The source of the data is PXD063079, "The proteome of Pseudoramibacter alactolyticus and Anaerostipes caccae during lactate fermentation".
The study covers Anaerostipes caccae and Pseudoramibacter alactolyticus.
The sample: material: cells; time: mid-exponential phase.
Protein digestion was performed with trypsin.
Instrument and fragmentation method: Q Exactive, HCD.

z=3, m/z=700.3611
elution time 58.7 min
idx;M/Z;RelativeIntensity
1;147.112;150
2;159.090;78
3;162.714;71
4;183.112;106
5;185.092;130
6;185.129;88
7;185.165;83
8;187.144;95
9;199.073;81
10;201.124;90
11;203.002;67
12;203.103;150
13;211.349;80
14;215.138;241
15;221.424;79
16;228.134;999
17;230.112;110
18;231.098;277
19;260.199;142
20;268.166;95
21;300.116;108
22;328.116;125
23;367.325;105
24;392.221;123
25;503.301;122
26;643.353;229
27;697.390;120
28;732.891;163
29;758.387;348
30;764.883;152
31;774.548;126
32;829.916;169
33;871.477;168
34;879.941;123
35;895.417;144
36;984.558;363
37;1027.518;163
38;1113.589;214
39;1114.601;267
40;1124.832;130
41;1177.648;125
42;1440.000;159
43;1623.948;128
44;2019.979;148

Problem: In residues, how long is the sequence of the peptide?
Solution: 19 amino acid residues.

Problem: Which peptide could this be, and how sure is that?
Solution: AGVLTESEAQELIDHM(+15.99)VLK
Confidence: confident

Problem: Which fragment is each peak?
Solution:
ion	m/z
y1+	147.112
b3+	228.134
y2+	260.199
y5+	643.353
y13-CH4SO++	732.891
y6+	758.387
y13++	764.883
y7+	871.477
y15++	879.941
y8+	984.558
y9+	1113.589
y9+ M+1	1114.601

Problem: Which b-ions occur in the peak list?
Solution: b3.